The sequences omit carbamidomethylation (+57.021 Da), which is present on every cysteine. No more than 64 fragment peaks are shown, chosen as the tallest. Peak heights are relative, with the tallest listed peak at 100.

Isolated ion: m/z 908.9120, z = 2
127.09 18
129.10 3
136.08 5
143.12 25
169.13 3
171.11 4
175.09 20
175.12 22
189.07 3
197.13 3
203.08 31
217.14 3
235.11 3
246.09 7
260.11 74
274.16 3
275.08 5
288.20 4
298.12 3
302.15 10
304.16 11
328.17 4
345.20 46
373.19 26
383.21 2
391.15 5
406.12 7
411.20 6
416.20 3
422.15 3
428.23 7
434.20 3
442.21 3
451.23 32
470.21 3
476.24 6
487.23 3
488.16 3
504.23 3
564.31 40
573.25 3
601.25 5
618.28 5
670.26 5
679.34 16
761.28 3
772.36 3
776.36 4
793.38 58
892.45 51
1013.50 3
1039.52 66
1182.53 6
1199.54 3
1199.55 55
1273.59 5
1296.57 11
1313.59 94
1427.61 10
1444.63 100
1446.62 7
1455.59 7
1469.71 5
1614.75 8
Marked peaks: 143.12 [GI-CO internal], 171.11 [GI internal], 175.09 [a2], 175.12 [y1], 189.07 [MG internal], 203.08 [b2], 246.09 [MN internal], 260.11 [b3], 275.08 [NC internal], 302.15 [MGI internal], 304.16 [y2], 345.20 [a4], 373.19 [b4], 406.12 [MNC internal], 416.20 [GIMN internal], 422.15 [NCF internal], 434.20 [y3-NH3], 451.23 [y3], 504.23 [b5], 564.31 [y4], 601.25 [b6-NH3], 618.28 [b6], 679.34 [y5], 761.28 [b7-NH3], 776.36 [y6-NH3], 793.38 [y6], 892.45 [y7], 1039.52 [y8], 1182.53 [y9-NH3], 1199.55 [y9], 1296.57 [y10-NH3], 1313.59 [y10], 1427.61 [y11-NH3], 1444.63 [y11], 1614.75 [y13]
Sequence: AMGIMNCFVNDIFER (prob. 0.99)
Precursor error: -0.7 ppm
Matched intensity: 87%
Backbone bonds with an ion: 13 of 14
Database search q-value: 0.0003
Stretches of unproven order: A1-M2

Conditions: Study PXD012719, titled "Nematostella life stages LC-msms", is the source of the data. This one is from Nematostella vectensis. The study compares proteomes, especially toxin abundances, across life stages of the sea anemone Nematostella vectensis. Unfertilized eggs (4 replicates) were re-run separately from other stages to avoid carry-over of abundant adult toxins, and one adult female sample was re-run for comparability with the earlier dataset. Proteolysis: trypsin. The mass spectrometer used for acquisition was Q Exactive. Fragments with a clear isotope pattern were recalculated as singly charged ions.